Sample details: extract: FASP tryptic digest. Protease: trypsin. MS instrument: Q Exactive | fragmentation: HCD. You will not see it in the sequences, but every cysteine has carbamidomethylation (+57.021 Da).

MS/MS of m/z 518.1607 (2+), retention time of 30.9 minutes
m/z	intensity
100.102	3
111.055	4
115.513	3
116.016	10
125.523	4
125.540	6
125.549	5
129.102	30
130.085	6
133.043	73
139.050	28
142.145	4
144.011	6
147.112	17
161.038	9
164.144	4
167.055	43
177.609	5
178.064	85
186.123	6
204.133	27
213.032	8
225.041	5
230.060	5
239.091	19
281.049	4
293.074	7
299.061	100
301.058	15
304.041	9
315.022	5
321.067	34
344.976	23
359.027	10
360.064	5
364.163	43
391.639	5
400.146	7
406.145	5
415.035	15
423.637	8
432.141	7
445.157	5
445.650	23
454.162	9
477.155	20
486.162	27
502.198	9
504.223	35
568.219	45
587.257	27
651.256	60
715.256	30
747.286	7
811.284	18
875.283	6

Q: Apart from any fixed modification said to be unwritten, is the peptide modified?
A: Yes; oxidation on M3 and oxidation on M5.

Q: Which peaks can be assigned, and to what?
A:
y1: 147.11
y2: 204.13
y3: 364.16
y5: 568.22
y6: 715.26
y7: 875.28
b2: 321.07
y1-H2O: 129.10
y1-NH3: 130.09
y2-H2O: 186.12
y5-CH4SO: 504.22
y6-CH4SO: 651.26
y7-CH4SO: 811.28
a1: 133.04
a2: 293.07
precursor-CH4SO++: 486.16

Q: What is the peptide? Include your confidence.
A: CCM[Oxidation]GM[Oxidation]CGK
Confidence: 99%

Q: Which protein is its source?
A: Antileukoproteinase (SLPI, P03973, Homo sapiens), residues 117 to 124.

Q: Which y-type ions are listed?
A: y1, y2, y3, y5, y6 and y7.

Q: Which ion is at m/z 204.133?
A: Identity of m/z 204.133: y2 - the last 2 residues (GK), charge 1+.